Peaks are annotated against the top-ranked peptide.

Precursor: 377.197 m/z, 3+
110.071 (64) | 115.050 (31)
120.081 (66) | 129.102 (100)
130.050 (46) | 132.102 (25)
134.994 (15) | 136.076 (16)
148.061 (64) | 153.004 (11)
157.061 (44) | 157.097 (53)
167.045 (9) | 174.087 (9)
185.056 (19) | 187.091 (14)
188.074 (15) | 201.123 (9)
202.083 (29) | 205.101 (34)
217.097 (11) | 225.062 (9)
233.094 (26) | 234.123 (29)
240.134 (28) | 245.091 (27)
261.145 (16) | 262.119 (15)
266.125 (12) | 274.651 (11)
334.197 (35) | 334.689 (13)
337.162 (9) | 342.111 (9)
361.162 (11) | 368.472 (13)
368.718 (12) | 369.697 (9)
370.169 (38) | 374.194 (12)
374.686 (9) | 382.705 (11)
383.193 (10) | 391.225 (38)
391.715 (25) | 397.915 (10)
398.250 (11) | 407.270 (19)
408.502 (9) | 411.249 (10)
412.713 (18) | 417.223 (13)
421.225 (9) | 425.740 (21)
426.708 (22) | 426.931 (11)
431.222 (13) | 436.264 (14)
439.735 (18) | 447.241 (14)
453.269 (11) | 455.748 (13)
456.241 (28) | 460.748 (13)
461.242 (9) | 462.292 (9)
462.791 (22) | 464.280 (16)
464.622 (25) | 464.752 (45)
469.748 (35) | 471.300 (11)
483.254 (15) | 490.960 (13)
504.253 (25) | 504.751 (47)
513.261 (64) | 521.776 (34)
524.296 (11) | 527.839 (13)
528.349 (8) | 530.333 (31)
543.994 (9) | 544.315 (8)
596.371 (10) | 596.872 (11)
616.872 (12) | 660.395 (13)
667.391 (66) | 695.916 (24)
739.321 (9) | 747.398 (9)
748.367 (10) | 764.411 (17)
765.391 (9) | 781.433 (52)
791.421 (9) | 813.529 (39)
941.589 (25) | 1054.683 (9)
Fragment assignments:
mz,ion
120.081,imm(F)
667.391,y5
513.261,y8-NH3^2+
110.071,imm(H)
148.061,y1
781.433,y6
130.050,y1-H2O
464.752,y7^2+
370.169,b6-NH3^2+
391.225,y6^2+
334.197,y5^2+
521.776,y8^2+
530.333,y4
202.083,b2
456.241,y7-NH3^2+
426.708,b7-NH3^2+
185.056,b2-NH3
764.411,y6-NH3
261.145,y2
483.254,b8-NH3^2+
455.748,y7-H2O^2+
382.705,y6-NH3^2+
174.087,a2
Shortlist:
1) SNFNHRLLE, very high, 99%
Mods: none
Matched intensity: 38%
Source protein: Aldo-keto reductase family 1 member C2 (AKR1C2, P52895)
Protein positions: 166-174
Protein's organism: Homo sapiens
Observed mass: 1128.569 Da

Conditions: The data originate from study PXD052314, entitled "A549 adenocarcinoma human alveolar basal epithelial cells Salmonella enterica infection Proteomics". Species in the dataset: Escherichia coli and Homo sapiens. The analysis was done without digesting the sample with a protease. Run on Orbitrap Exploris 480, fragmented with HCD.